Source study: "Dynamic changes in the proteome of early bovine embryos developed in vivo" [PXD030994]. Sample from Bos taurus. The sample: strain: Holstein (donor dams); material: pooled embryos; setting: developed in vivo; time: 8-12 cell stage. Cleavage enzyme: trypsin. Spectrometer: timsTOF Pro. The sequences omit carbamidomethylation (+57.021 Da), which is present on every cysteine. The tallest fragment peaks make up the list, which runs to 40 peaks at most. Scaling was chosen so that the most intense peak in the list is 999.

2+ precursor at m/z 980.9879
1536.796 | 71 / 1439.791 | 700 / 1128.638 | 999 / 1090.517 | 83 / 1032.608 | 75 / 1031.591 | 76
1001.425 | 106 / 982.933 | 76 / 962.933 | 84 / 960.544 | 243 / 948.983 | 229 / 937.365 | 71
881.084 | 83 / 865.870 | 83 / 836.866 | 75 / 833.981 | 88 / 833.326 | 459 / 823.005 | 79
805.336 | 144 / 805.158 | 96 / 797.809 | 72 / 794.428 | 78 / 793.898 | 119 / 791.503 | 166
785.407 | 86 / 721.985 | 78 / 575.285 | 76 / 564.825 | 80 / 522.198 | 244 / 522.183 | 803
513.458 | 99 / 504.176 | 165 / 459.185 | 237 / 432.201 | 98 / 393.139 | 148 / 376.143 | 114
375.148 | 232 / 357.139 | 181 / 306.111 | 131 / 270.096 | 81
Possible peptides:
#1 (+42.01)-SSSAM(+15.99)PDVPAPLTNLQFK (90%)
Calculated mass: 1959.9612 Da; Cleavages seen: 5 of 17; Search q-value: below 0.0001; From protein: Aldehyde dehydrogenase 1A1 (ALDH1A1, P48644); Position in protein: 2-19; Organism: Bos taurus; Precursor neutral mass: 1959.961 Da
Peak annotations: internal SAM(+15.99) 306.111 | b4-H2O 357.139 | b4 375.148 | internal SSAM(+15.99) 393.139 | b5-H2O 504.176 | b5 522.183 | y10++ 564.825 | y14-NH3++ 785.407 | a8 805.336 | b8 833.326 | precursor-CH4SO++ 948.983 | y8 960.544 | b10 1001.425 | y9 1031.591 | y10 1128.638 | y13 1439.791